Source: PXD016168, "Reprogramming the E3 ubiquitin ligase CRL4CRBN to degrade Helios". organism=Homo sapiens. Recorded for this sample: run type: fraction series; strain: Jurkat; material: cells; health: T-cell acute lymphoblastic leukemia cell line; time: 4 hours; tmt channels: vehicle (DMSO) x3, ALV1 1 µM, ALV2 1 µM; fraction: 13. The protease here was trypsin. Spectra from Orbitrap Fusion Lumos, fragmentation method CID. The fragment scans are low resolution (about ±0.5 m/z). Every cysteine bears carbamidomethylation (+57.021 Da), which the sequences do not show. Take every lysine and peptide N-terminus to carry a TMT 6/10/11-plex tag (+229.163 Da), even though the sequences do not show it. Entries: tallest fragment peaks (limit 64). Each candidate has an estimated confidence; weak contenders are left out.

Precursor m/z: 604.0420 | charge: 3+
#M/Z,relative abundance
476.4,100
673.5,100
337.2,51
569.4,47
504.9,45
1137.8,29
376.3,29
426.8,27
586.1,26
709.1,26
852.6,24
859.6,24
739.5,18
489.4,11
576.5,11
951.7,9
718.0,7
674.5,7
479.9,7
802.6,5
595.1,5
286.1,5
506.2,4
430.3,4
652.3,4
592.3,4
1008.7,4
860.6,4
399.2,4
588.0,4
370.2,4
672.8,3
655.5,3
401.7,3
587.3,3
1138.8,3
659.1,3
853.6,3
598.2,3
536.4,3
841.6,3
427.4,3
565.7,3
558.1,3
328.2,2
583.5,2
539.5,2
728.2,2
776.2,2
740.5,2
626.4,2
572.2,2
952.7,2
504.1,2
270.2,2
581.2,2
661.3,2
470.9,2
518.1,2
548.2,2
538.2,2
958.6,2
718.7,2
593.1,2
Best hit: GEPLILVGEPSIK
Probability: 99%
Competing matches: none
PTMs: only the fixed ones
Molecular formula: C78[13C]8H146N16[15N]2O23
Calculated mass: 1809.1017 Da
Precursor mass error: +1.3 ppm
Share of listed intensity explained: 84%
Bond coverage: 9 of 12
From protein: Breast cancer type 2 susceptibility protein (BRCA2, P51587)
Protein positions: 2274-2286
Measured neutral mass: 1809.104 Da
Stretches of unproven order: G1-L4
Peaks accounted for: 376.3 = y1 | 489.4 = y2 | 576.5 = y3 | 673.5 = y4 | 337.2 = y4++ | 802.6 = y5 | 859.6 = y6 | 430.3 = y6++ | 958.6 = y7 | 479.9 = y7++ | 536.4 = y8++ | 626.4 = b4 | 739.5 = b5 | 852.6 = b6 | 426.8 = b6++ | 951.7 = b7 | 476.4 = b7++ | 1008.7 = b8 | 504.9 = b8++ | 1137.8 = b9 | 569.4 = b9++ | 718.0 = b12++ | 655.5 = y4-H2O | 841.6 = y6-H2O | 709.1 = b12-H2O++ | 674.5 = y4 M+1 | 740.5 = b5 M+1 | 853.6 = b6 M+1 | 860.6 = y6 M+1 | 952.7 = b7 M+1 | 1138.8 = b9 M+1